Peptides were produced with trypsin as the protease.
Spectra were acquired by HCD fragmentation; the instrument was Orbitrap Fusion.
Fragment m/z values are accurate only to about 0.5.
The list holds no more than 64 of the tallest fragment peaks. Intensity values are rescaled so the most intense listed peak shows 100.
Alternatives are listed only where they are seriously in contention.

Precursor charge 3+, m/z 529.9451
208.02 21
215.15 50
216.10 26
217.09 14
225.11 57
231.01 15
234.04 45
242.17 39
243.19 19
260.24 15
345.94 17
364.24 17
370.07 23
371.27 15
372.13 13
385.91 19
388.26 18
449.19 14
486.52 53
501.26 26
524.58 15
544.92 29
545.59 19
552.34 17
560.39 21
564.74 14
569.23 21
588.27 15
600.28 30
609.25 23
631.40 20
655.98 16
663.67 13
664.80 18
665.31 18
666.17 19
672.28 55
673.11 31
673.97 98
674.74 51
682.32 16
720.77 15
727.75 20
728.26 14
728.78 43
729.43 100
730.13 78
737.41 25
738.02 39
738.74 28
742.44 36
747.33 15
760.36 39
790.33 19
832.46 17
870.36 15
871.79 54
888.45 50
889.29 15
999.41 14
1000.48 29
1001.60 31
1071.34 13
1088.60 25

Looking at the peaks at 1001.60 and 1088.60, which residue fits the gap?
The observed gap, 87.00, agrees with the residue mass of serine (S), 87.03.

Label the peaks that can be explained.
260.24,y2 +LK
388.26,y3 +Q
631.40,y5 +KD
760.36,y6 +E
888.45,y7 +Q
1001.60,y8 +I
501.26,y8^2
1088.60,y9 +S
544.92,y9^2
609.25,y10^2 +E
673.97,y11^2 +E
738.02,y12^2 +Q
242.17,b2 +IQ
569.23,b5-H2O
682.32,b6-H2O
655.98,b11-H2O^2
664.80,b11^2 or y11-H2O^2
889.29,y7 13C

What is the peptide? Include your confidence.
IQEESIQEKDQLK
Reliability: 0.99

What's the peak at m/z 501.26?
mz=501.26; ion=y8^2; description=the last 8 residues (IQEKDQLK), charge 2+

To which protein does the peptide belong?
(thale cress) hypothetical protein (AT9943_LOCUS18609, A0A7G2FC03), residues 205 to 217; number of other genes with the same peptide: 3.

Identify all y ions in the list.
y2, y3, y5, y6, y7, y8, y9, y10, y11 and y12.